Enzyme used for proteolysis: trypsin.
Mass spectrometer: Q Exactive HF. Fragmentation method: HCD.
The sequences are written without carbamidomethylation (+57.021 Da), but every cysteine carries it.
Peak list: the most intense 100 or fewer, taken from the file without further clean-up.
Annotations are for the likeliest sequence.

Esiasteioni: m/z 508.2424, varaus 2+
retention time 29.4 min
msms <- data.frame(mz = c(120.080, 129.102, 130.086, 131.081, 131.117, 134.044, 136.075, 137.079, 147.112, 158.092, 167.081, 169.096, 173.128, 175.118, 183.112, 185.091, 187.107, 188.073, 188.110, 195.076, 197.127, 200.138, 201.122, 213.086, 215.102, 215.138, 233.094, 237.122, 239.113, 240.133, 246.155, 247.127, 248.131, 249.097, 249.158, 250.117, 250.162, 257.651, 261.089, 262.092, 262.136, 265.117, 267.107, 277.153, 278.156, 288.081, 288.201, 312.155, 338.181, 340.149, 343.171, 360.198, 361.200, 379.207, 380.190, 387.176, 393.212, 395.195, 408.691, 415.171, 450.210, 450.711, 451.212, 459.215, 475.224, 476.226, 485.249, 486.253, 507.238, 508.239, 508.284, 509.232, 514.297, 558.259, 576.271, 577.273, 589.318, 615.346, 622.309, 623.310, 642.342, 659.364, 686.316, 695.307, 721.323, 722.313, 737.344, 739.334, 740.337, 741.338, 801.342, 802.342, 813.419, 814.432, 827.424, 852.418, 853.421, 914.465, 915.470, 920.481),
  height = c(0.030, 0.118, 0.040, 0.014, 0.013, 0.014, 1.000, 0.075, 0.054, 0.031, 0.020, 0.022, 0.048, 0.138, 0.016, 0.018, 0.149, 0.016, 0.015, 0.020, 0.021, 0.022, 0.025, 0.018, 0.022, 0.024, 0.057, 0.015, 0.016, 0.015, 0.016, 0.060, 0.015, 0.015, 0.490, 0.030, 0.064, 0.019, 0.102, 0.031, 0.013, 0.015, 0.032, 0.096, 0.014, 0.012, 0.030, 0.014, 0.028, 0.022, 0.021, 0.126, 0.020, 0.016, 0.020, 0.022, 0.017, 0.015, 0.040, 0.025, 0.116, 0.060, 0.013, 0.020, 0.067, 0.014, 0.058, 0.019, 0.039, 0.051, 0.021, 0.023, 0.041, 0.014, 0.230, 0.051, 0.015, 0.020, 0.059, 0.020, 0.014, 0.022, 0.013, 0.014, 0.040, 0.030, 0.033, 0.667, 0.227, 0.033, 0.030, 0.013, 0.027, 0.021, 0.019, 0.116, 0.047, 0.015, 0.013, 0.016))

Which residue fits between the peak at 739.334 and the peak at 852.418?
Between the peaks lies a gap of 113.084, matching leucine or isoleucine (L/I), for which the residue mass is 113.084.

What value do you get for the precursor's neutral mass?
1014.470 Da. Working: subtract the proton mass 1.00728 from the m/z, then multiply by 2.

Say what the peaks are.
| m/z | ion |
|---|---|
| 136.075 | imm(Y) |
| 137.079 | imm(Y) 13C |
| 158.092 | y1-NH3+ |
| 175.118 | y1+ |
| 237.122 | YT-CO internal |
| 246.155 | y2+ |
| 249.158 | a2+ |
| 250.162 | a2+ 13C |
| 265.117 | YT internal |
| 277.153 | b2+ |
| 278.156 | b2+ 13C |
| 343.171 | y3-NH3+ |
| 360.198 | y3+ |
| 361.200 | y3+ 13C |
| 475.224 | y4+ |
| 476.226 | y4+ 13C |
| 558.259 | y5-H2O+ |
| 576.271 | y5+ |
| 577.273 | y5+ 13C |
| 721.323 | y6-H2O+ |
| 722.313 | y6-NH3+ |
| 739.334 | y6+ |
| 740.337 | y6+ 13C |
| 741.338 | y6+ 13C2 |
| 852.418 | y7+ |
| 853.421 | y7+ 13C |

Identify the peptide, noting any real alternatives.
YLYTDNAR
Certainty: 0.99

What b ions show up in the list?
b2.

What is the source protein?
Nebulin (Neb, A0A571BF58), residues 5848 to 5855.